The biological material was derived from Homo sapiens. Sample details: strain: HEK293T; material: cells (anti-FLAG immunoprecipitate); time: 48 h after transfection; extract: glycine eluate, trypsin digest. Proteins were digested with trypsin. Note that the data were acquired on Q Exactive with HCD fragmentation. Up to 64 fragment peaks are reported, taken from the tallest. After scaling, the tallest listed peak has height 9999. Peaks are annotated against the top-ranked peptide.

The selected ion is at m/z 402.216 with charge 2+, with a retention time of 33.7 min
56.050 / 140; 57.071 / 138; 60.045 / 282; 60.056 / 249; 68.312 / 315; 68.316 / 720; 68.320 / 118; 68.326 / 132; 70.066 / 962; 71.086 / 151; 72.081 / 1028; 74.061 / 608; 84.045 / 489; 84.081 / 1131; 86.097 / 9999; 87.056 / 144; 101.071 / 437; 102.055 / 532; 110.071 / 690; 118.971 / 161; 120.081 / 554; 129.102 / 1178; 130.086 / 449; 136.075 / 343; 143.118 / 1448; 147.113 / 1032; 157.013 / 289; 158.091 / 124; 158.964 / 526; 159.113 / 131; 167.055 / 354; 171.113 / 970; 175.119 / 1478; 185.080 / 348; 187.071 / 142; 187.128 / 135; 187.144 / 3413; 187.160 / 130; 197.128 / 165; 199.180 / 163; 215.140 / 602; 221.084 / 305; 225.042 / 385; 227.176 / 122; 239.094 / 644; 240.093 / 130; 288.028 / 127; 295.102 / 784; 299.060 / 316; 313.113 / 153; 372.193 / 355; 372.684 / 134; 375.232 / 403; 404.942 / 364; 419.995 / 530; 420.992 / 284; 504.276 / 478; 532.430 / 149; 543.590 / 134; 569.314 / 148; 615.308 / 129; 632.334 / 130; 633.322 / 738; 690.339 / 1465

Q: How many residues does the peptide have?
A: Residue count: 7.

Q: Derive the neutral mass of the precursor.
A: Computed: 802.417 Da. Method: (m/z − 1.00728) × 2.

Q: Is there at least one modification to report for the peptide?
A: No, there is none to report.

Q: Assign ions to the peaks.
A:
mz,ion
175.119,y1 +R
375.232,y3 +SI
504.276,y4 +E
633.322,y5 +E
690.339,y6 +G
171.113,b2 +LG
158.091,y1-NH3
615.308,y5-H2O
143.118,a2
187.071,GE internal
60.045,Imm-S
84.045,Imm-E-H2O
86.097,Imm-L/I
102.055,Imm-E

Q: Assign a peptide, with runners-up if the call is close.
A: LGEESIR
Match confidence: 98%